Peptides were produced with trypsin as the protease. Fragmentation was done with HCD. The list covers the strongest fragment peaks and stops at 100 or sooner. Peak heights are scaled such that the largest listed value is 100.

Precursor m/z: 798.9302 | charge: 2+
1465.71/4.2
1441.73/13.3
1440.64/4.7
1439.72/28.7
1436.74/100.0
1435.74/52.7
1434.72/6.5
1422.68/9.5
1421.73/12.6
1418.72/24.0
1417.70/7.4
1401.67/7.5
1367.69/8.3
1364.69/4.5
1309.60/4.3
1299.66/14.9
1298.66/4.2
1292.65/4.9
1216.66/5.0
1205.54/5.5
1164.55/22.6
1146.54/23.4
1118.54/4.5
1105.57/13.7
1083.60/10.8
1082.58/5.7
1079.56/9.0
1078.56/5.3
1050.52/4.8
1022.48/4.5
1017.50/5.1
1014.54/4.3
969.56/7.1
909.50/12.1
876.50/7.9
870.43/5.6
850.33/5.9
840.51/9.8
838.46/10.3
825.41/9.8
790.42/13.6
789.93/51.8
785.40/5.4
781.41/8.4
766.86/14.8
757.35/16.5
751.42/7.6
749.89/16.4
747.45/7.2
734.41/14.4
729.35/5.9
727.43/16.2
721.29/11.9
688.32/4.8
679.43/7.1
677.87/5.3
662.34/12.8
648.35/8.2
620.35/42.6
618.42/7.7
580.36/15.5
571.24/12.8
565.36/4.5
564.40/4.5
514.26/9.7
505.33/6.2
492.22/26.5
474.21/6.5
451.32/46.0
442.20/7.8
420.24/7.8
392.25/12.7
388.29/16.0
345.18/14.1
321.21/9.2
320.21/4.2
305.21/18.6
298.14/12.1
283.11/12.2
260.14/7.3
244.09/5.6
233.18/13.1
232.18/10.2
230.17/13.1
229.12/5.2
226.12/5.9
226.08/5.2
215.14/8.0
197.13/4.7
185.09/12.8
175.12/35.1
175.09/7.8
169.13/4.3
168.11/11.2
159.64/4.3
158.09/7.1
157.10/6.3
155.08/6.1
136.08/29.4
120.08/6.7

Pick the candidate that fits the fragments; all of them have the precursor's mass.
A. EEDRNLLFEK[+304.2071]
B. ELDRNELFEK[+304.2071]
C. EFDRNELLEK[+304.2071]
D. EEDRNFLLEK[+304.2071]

B, peptide ELDRNELFEK[+304.2071]. b and y ions matched to peaks: 9 for A, 14 for B, 5 for C and 5 for D.

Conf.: confident, 99%
Assignments:
y1: 451.32
y2: 580.36
y3: 727.43
y4: 840.51
y5: 969.56
y6: 1083.60
y7²⁺: 620.35
y8²⁺: 677.87
y9²⁺: 734.41
b4: 514.26
b6: 757.35
b7: 870.43
b8: 1017.50
b9: 1146.54
a2: 215.14
a6: 729.35
a9: 1118.54
precursor-H2O²⁺: 789.93
precursor-NH3²⁺: 790.42
F immonium: 120.08
tag ion: 305.21